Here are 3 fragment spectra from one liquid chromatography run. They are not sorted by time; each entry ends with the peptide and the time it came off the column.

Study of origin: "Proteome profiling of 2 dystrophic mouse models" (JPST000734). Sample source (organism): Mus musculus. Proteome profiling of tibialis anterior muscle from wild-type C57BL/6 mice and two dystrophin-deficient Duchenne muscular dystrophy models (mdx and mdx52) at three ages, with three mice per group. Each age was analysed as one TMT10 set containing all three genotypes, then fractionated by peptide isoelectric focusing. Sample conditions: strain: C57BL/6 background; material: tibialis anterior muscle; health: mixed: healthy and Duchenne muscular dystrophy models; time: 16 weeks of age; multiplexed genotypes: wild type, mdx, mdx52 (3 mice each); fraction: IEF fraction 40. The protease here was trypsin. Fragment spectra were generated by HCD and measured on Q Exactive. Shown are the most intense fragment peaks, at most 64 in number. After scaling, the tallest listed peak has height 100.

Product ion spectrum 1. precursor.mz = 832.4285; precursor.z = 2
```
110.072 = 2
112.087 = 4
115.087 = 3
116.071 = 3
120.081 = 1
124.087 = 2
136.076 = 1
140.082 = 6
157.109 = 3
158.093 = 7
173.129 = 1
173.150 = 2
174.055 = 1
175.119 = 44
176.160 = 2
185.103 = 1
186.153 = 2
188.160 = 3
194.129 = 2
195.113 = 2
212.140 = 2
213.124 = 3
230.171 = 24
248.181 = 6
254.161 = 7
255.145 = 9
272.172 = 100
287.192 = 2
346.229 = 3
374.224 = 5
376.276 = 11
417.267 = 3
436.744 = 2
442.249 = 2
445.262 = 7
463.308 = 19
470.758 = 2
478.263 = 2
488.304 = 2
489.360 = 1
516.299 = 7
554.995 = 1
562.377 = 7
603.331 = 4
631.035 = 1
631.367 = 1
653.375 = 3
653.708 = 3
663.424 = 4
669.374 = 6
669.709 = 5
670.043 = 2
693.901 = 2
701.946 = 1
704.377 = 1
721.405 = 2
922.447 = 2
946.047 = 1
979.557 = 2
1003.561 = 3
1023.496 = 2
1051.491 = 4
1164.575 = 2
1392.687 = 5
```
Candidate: [TMT6plex]-GSAASTW[Dioxidation]ELLDPR
Probability: 0.90
Identified fragments: {"y2": 272.172, "y1": 175.119, "cleaved tag": 230.171, "y2-NH3": 255.145, "b3": 445.262, "y2-H2O": 254.161, "y1-NH3": 158.093, "b4": 516.299, "b2": 374.224, "b11": 1392.687, "b8": 1051.491, "immonium R-NH3": 112.087, "b5": 603.331, "y1-H2O": 157.109, "a3": 417.267, "a2": 346.229, "b7": 922.447, "b9": 1164.575, "b1": 287.192, "a4": 488.304, "a8": 1023.496, "b6": 704.377}
Retention time: 49.2 min

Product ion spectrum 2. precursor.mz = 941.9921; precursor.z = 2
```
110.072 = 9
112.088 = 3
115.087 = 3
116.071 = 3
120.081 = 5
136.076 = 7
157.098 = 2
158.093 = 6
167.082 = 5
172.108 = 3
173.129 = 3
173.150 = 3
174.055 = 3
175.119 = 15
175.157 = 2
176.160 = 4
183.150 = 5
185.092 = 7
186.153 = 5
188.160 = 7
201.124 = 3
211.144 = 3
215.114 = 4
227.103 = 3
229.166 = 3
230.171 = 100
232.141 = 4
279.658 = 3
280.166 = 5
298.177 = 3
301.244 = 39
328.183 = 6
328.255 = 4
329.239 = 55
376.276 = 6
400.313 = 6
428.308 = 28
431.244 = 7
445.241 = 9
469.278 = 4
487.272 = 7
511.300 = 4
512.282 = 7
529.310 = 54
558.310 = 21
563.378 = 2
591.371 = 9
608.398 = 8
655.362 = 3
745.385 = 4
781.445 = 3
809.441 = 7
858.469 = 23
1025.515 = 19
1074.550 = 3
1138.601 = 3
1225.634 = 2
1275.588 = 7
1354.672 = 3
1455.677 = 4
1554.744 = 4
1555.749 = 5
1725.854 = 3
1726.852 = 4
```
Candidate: [TMT6plex]-VVYW[Dioxidation]TDISEPSIGR
Probability: 0.90
Identified fragments: {"cleaved tag": 230.171, "b1": 329.239, "y5": 529.310, "a1": 301.244, "b2": 428.308, "y8": 858.469, "b6": 1025.515, "y1": 175.119, "b3": 591.371, "y5-NH3": 512.282, "immonium Y": 136.076, "y11-NH3": 1275.588, "b4": 809.441, "internal PS": 185.092, "a2": 400.313, "y1-NH3": 158.093, "internal PS-H2O": 167.082, "y13 M+1": 1555.749, "internal PSI-H2O": 280.166, "y13": 1554.744, "y7": 745.385, "y12": 1455.677, "y2": 232.141, "y5-H2O": 511.300, "y2-NH3": 215.114, "internal EP": 227.103, "b9": 1354.672, "a4": 781.445, "immonium R-NH3": 112.088, "y10": 1074.550, "internal PSI": 298.177, "b7": 1138.601, "internal IS-CO": 173.129, "internal IS": 201.124, "b8": 1225.634, "internal PS-CO": 157.098, "a3": 563.378}
Retention time: 52.9 min

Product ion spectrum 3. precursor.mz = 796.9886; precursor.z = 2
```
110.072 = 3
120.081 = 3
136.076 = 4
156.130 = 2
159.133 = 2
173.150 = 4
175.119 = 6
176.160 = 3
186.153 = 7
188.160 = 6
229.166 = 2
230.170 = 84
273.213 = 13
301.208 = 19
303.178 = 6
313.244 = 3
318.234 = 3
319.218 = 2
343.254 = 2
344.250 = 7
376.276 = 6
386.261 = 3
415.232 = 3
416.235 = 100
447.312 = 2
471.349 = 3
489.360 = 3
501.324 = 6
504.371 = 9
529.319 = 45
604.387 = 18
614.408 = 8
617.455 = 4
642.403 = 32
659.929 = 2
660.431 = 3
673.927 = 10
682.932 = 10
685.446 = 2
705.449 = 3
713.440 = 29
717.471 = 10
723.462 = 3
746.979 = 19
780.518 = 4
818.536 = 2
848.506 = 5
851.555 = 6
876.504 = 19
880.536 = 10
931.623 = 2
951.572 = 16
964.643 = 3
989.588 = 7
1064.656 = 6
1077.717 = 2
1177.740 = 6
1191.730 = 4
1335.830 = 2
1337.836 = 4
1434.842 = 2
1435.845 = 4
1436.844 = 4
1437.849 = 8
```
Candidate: [TMT6plex]-ADLIAYLK[Succinyl]K[TMT6plex]
Probability: 0.90
Identified fragments: {"b2": 416.235, "cleaved tag": 230.170, "b3": 529.319, "b4": 642.403, "b5": 713.440, "b6": 876.504, "b1": 301.208, "y2": 604.387, "y5": 951.572, "a1": 273.213, "y4": 880.536, "y3": 717.471, "a4": 614.408, "b7": 989.588, "a3": 501.324, "y1": 376.276, "y7": 1177.740, "y6": 1064.656, "a6": 848.506, "immonium Y": 136.076, "a5": 685.446}
Retention time: 57.4 min